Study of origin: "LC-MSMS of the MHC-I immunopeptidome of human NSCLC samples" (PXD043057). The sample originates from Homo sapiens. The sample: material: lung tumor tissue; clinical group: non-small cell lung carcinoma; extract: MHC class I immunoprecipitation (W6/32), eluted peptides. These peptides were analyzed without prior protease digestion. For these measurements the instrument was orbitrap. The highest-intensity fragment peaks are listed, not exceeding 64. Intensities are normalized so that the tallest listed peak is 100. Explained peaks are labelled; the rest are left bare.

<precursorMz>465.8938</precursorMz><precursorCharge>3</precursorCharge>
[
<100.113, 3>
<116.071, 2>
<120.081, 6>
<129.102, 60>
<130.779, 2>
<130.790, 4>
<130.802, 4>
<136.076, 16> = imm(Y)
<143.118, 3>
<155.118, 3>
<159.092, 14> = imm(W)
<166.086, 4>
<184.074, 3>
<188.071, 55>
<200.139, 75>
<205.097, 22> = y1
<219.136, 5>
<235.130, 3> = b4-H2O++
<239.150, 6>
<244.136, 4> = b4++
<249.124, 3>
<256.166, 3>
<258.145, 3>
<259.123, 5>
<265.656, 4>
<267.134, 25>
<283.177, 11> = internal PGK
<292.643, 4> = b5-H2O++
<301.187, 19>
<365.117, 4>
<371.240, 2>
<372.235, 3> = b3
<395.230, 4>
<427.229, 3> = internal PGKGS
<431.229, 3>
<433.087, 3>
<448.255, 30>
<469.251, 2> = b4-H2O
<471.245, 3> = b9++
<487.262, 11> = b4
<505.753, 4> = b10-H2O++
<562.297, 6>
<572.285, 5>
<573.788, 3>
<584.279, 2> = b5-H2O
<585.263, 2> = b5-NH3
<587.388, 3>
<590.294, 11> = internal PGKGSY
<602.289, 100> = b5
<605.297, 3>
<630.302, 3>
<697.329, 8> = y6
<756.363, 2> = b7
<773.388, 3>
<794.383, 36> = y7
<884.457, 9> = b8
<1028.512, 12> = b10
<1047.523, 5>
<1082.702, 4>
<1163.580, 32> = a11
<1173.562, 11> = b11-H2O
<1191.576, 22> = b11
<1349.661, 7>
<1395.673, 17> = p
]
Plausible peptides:
1. RSKDDPGKGSYW, 0.99
Elemental formula: C61H90N18O20; Calculated mass: 1394.6579 Da; Bonds covered: 9 of 11; From protein: Forkhead box protein J3 (FOXJ3, Q9UPW0); Protein positions: 141-152; Organism: Homo sapiens; Residues the ladder does not order: R1-K3